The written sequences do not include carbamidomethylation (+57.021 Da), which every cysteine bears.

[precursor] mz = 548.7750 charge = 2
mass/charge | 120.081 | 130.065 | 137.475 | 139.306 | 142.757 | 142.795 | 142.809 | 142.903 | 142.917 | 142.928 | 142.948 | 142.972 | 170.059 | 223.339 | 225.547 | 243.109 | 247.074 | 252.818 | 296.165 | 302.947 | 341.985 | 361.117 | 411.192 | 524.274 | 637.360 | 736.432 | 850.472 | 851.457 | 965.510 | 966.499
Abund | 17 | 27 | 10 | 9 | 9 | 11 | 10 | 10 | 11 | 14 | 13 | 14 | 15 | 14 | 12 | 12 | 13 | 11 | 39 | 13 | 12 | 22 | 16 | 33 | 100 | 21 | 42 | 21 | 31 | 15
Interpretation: MDNVLIDDR[Label:13C(6)]
Conf.: very high, 99%
Other candidates: none close
Modifications: a heavy SILAC label on R9 | Chemical formula: C38[13C]6H75N13O17S | Theoretical neutral mass: 1095.5326 Da | Precursor mass error: +2.6 ppm | Share of listed intensity explained: 48% | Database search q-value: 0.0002 | Organism: Homo sapiens | Stretches of unproven order: M1-D2, D8-R9
Fragment annotation: [(296.165, "y2+"), (411.192, "y3+"), (524.274, "y4+"), (637.360, "y5+"), (736.432, "y6+"), (850.472, "y7+"), (247.074, "b2+"), (361.117, "b3+")]

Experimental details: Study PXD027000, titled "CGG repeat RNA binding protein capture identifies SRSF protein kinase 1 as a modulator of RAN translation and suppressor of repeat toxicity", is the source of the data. Sample from Homo sapiens. Recorded for this sample: strain: HEK293T; material: cells; extract: FLAG pull-down of PP7-tagged RNA. Enzyme: trypsin. Which instrument and fragmentation? Orbitrap Fusion and HCD.